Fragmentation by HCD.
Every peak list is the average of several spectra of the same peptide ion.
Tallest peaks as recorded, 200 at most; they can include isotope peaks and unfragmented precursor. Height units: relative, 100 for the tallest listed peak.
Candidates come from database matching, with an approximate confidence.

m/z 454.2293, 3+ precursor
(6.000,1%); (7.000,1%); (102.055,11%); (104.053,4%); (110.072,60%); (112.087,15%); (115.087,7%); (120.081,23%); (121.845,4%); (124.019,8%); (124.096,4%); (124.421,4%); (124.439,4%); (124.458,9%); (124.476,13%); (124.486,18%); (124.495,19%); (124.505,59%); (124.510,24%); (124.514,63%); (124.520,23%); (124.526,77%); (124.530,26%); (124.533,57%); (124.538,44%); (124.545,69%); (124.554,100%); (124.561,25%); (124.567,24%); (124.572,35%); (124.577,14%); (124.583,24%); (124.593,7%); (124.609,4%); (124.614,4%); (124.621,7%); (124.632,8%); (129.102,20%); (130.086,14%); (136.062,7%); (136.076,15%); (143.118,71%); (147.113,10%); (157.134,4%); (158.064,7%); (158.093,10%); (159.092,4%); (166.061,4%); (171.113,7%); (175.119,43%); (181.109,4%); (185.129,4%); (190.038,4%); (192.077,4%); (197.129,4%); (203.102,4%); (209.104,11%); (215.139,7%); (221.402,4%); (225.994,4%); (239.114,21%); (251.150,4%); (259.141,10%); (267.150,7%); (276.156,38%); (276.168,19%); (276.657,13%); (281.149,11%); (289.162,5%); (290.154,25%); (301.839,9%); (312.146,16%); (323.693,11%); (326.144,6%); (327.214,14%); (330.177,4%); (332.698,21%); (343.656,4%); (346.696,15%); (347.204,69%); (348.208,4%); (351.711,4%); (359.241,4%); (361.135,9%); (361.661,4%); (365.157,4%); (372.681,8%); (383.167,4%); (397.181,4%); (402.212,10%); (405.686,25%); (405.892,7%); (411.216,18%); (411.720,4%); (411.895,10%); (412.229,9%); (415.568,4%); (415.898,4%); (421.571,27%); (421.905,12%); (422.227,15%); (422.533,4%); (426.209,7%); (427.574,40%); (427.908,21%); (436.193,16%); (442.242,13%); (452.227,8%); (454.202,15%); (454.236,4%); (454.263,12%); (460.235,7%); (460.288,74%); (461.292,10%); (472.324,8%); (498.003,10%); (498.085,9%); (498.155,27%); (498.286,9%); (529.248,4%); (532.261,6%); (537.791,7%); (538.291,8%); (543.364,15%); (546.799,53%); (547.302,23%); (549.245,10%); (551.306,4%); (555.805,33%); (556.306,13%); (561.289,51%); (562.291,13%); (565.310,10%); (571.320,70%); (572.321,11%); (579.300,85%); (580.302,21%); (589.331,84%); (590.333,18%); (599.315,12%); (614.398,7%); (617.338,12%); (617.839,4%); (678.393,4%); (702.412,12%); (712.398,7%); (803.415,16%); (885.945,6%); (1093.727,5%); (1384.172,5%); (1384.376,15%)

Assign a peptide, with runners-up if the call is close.
1. GLRDH(+79.97)IELATR, probability 99%

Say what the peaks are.
mz,ion
175.119,y1
276.168,y2
347.204,y3
460.288,y4
589.331,y5
702.412,y6
351.711,y6(2+)
171.113,b2
327.214,b3
442.242,b4
158.093,y1-17
259.141,y2-17
330.177,y3-17
571.320,y5-18
143.118,a2
421.571,precursor-98(3+)
454.236,precursor(3+)
102.055,imm. E
110.072,imm. H
112.087,imm. R-17
348.208,y3 M+1
421.905,precursor-98(3+) M+1
461.292,y4 M+1
572.321,y5-18 M+1
590.333,y5 M+1

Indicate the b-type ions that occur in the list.
b2, b3 and b4.

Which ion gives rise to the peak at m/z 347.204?
You are looking at y3 at m/z 347.204, which corresponds to the last 3 residues (ATR), charge 1+.